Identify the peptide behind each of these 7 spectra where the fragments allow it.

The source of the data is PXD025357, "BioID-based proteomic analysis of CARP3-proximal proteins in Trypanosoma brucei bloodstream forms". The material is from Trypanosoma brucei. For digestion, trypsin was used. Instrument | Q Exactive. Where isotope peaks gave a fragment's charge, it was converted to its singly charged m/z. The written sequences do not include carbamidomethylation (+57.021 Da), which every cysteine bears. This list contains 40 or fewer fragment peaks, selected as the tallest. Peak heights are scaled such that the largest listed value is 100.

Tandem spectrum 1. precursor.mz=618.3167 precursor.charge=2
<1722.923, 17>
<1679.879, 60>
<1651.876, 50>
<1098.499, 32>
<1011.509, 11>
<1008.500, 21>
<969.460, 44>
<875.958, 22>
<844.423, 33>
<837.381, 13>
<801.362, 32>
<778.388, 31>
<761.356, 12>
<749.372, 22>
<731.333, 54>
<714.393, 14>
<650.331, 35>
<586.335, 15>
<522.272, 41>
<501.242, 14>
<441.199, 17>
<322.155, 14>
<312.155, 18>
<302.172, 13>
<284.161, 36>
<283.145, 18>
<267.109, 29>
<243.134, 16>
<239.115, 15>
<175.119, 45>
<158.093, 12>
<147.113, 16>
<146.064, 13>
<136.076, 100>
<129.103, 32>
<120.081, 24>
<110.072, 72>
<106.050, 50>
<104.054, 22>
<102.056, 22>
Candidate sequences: not identified

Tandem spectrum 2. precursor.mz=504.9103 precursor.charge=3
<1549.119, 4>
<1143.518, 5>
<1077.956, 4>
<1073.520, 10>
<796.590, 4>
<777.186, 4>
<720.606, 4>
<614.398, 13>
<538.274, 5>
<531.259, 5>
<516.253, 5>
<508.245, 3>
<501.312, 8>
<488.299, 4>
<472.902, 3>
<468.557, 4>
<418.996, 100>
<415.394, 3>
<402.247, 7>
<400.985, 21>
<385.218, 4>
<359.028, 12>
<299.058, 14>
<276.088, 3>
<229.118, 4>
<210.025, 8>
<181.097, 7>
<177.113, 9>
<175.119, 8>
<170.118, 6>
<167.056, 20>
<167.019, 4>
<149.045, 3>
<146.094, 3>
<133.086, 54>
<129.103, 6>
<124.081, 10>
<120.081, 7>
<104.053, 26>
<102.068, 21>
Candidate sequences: no peptide assigned

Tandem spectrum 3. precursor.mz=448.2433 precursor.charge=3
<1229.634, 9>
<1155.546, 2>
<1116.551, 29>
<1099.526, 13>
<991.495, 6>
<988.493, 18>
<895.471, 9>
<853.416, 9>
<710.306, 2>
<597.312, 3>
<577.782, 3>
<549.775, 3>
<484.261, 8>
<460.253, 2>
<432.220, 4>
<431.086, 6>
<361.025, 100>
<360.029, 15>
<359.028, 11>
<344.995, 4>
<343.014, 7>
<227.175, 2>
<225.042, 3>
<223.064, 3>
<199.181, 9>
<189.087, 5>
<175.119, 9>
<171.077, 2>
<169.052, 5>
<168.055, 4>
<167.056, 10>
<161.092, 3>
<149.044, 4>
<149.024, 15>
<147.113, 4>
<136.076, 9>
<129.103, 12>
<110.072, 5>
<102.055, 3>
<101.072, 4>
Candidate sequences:
- LLQGQTAEGNRR (60%)
Identified fragments:
- 175.119: y1 +R
- 988.493: y9
- 1116.551: y10 +Q
- 1229.634: y11 +L
- 227.175: b2 +LL
- 1099.526: y10-NH3
- 549.775: y10-H2O++
- 199.181: a2
- 101.072: immonium Q
- 102.055: immonium E

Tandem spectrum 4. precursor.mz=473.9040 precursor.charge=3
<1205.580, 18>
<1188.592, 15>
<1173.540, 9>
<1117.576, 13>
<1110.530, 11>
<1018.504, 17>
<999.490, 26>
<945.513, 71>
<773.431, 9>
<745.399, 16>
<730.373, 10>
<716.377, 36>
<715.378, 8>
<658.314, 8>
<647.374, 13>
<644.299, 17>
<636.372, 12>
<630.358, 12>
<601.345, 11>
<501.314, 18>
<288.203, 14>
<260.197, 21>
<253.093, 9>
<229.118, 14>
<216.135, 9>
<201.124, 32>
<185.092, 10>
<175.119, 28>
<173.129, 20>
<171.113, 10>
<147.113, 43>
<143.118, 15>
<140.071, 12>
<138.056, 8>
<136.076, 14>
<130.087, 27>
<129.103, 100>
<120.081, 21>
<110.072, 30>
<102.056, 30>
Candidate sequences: none found

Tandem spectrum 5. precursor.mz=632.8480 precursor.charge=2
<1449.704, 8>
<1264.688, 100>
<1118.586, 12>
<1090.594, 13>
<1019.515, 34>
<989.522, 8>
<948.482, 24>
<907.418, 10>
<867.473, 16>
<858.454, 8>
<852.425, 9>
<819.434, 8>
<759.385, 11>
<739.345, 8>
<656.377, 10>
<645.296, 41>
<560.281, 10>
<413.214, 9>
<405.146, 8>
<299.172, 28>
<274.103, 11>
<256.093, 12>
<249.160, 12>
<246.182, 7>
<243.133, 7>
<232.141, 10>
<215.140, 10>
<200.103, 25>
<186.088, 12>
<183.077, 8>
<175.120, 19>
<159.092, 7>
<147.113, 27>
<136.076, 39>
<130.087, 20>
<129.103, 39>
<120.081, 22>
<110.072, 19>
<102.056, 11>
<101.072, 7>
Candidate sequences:
- RLGLSEYEAVK (90%)
Formula: C56H93N15O18; Error: -0.7 ppm; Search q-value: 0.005
Identified fragments:
- 147.113: y1 +K
- 246.182: y2 +V
- 656.377: b6
- 819.434: b7 +Y
- 948.482: b8 +E
- 1019.515: b9 +A
- 1118.586: b10 +V
- 129.103: y1-H2O
- 130.087: y1-NH3
- 1090.594: a10
- 1264.688: p
- 102.056: immonium E
- 136.076: immonium Y

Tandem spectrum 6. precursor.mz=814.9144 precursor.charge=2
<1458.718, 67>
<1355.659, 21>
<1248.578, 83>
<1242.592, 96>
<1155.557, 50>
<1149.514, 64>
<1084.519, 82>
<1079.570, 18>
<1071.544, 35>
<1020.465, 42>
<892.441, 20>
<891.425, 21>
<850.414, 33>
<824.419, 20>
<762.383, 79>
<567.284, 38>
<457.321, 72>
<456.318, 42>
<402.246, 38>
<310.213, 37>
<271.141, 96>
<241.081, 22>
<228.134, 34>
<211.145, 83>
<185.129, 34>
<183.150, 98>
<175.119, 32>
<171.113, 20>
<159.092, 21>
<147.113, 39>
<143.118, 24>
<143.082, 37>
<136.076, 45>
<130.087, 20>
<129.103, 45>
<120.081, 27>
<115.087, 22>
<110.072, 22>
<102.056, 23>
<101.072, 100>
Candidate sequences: no peptide assigned

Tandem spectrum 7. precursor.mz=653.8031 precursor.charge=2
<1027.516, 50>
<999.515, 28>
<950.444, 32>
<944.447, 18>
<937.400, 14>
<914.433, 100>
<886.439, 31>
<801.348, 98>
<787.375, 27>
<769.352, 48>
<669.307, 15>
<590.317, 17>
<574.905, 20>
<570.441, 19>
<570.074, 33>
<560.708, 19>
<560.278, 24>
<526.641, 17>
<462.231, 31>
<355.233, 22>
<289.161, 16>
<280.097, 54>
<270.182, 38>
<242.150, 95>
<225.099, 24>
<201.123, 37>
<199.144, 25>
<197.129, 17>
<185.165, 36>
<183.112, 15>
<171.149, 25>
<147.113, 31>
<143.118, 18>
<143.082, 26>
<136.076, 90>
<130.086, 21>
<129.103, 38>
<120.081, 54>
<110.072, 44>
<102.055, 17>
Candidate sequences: no peptide assigned